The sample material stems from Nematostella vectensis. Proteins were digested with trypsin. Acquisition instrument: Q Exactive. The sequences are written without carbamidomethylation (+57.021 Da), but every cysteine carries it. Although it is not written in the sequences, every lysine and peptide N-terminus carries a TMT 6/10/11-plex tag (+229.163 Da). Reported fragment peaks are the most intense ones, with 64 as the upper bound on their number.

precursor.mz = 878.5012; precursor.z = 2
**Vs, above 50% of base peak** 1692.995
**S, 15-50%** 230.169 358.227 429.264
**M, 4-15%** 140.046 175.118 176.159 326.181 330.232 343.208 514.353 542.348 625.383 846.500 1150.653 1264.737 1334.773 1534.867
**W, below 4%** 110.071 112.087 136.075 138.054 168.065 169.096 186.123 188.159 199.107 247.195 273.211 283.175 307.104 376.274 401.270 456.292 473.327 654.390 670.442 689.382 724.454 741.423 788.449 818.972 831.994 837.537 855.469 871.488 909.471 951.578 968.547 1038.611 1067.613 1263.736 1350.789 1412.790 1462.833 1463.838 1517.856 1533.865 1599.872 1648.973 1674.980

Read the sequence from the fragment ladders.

The precursor at m/z 878.5012 with charge 2+ has a neutral mass of 1754.988 Da.

With water plus a proton (19.018) as the starting point, the y ladder from the C-terminus reads:
y1 175.118: +156.100 = R
y3 343.208: +168.090 = a gap, perhaps A + P
y4 456.292: +113.084 = L/I
y6 654.390: +198.098 = a gap, perhaps P + T
y7 741.423: +87.033 = S
y8 855.469: +114.046 = N
y9 968.547: +113.078 = L/I
y10 1067.613: +99.066 = V
From the last y ion to the whole peptide (MH+): 688.38 = a stretch of undetermined residues

b ions: N-terminus first, starting mass one proton (1.007):
b1 358.227: +357.220 = Q with the terminal +229.16
b2 429.264: +71.037 = A
b3 542.348: +113.084 = L/I
b4 689.382: +147.034 = M(+15.99)
b5 788.449: +99.067 = V

Reading, N- to C-terminus: QALM[Oxidation]VLNS[198.098]L[168.090]R (unresolved stretches are given as masses). L = Leu or Ile.

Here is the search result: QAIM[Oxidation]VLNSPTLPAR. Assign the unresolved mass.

PT weighs 198.100, for the gap of 198.098.
PA weighs 168.090, for the gap of 168.090.
Total: 1754.992 Da calculated, 1754.988 Da from the precursor.

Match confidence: 0.99
Assigned peaks:
y1: 175.118
y3: 343.208
y4: 456.292
y6: 654.390
y7: 741.423
y8: 855.469
y9: 968.547
y10: 1067.613
b1: 358.227
b2: 429.264
b3: 542.348
b4: 689.382
b5: 788.449
y3-NH3: 326.181
y11-CH4SO: 1150.653
y12-CH4SO: 1263.736
y13-CH4SO: 1334.773
b4-CH4SO: 625.383
b5-CH4SO: 724.454
b6-CH4SO: 837.537
b7-CH4SO: 951.578
b8-CH4SO: 1038.611
a1: 330.232
a2: 401.270
a3: 514.353
prec-CH4SO++: 846.500
immonium R-NH3: 112.087
tag ion: 230.169